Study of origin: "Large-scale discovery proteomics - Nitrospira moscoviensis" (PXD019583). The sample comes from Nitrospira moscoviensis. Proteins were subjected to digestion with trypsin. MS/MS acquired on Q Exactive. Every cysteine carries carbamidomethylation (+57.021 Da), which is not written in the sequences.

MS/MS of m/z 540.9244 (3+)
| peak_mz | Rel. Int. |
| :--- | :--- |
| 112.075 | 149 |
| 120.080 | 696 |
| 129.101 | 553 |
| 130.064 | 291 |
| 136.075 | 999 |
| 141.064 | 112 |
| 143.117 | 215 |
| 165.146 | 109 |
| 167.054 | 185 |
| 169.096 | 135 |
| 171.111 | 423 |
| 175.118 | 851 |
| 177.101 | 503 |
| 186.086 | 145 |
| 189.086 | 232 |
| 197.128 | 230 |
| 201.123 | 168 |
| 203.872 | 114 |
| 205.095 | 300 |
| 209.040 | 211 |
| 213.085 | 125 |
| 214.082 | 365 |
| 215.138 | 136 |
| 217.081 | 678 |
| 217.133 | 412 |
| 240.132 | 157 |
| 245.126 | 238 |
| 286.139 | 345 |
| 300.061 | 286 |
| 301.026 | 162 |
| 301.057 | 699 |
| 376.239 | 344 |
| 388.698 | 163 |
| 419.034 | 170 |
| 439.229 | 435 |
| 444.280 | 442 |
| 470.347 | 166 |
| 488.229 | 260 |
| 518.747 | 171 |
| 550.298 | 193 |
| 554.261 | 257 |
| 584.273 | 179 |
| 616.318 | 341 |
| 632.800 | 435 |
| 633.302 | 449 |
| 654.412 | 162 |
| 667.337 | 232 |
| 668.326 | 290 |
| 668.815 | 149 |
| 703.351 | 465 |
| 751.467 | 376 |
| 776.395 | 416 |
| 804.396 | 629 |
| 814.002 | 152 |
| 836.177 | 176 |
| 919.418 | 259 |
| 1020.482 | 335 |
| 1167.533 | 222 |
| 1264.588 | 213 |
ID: IGDAPFTDHIDYTR 99%
Formula: C72H105N19O24; Calculated mass: 1619.7580 Da; Explained intensity: 41%; Bond coverage: 11 of 13; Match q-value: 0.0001; Protein: D-lactate dehydrogenase (cytochrome) (NITMOv2_1866, A0A0K2GBE0); Protein's organism: Nitrospira moscoviensis; Measured neutral mass: 1619.751 Da
Annotated peaks: imm F (120.080), imm Y (136.075), a2 (143.117), b2 (171.111), y1 (175.118), b3 (286.139), y3 (439.229), y4 (554.261), y9++ (584.273), y10++ (632.800), y10++ isotope (633.302), y5 (667.337), y11++ (668.326), y6 (804.396), y7 (919.418), y8 (1020.482), y9 (1167.533), y10 (1264.588)